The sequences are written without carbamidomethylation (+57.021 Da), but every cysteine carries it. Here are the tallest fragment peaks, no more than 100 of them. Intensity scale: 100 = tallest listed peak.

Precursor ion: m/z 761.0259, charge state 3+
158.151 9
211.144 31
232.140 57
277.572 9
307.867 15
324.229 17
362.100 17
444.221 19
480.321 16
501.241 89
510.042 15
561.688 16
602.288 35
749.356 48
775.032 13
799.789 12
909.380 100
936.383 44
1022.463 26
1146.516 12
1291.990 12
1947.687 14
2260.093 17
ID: MDDFAENIPLLICFTGPDGR
Match confidence: near certain
Calculated mass: 2280.0555 Da
Precursor mass error: +0.2 ppm
Share of listed intensity explained: 77%
Cleavages seen: 10 of 19
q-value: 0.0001
From protein: histidine kinase (NVIE_015250, A0A060HQF2)
Location: 13-32
Taxon: Nitrososphaera viennensis
Order not fixed by the main ion series: M1-D3, F4-I8, P9-L10, P17-D18, G19-R20
Fragment assignments: 211.144: int(IP), 232.140: y2, 324.229: int(IPL), 362.100: b3, 444.221: y4, 501.241: y5, 602.288: y6, 749.356: y7, 909.380: y8, 936.383: b8, 1022.463: y9, 1146.516: b10

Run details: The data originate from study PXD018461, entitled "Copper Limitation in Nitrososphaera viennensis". Organism(s): Nitrososphaera viennensis EN76. Conditions of this sample: strain: EN76; material: cells; treatment: copper limitation (TETA chelator); time: 13 days; extract: TRIzol protein extract. The peptides result from digestion with trypsin. Acquisition instrument: Q Exactive Plus. Where isotope peaks gave a fragment's charge, it was converted to its singly charged m/z.